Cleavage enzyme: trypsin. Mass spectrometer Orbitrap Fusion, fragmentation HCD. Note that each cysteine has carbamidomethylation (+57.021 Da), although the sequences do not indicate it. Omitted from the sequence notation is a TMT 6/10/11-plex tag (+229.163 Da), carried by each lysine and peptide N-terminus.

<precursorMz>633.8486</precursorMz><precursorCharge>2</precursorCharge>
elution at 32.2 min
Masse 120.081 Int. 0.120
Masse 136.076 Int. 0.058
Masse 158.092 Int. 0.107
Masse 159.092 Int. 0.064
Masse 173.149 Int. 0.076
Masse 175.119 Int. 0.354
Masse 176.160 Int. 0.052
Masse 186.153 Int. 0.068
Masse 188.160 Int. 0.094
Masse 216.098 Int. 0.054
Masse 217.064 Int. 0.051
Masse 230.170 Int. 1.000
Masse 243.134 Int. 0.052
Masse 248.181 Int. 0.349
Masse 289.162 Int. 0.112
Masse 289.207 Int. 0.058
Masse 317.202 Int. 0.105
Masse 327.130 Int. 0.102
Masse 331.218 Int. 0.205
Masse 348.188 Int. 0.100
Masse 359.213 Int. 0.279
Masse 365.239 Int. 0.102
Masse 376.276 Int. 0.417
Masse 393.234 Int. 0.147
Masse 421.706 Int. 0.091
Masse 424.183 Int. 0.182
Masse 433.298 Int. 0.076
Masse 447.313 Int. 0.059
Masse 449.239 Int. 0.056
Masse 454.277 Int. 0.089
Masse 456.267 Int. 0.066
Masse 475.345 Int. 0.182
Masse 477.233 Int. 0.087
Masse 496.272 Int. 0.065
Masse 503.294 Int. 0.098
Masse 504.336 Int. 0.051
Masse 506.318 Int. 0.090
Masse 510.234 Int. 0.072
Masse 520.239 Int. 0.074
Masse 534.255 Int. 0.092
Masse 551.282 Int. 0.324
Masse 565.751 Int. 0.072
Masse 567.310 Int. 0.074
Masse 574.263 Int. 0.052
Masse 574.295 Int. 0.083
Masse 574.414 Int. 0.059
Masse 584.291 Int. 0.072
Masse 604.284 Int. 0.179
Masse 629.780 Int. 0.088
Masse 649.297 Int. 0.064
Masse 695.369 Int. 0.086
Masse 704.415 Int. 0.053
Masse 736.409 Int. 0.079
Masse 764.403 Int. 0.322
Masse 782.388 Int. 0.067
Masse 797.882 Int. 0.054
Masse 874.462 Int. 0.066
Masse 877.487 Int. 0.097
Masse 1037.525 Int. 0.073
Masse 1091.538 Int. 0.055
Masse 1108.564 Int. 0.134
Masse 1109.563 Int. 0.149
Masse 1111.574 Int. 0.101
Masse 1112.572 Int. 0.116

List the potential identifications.
1. YLEELSQR | 95%

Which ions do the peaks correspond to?
imm. Y = 136.076, y1-NH3+ = 158.092, y1+ = 175.119, intact tag = 230.170, a1+ = 365.239, b1+ = 393.234, y4+ = 503.294, b2+ = 506.318, a4+ = 736.409, b4+ = 764.403, y7+ = 874.462, b5+ = 877.487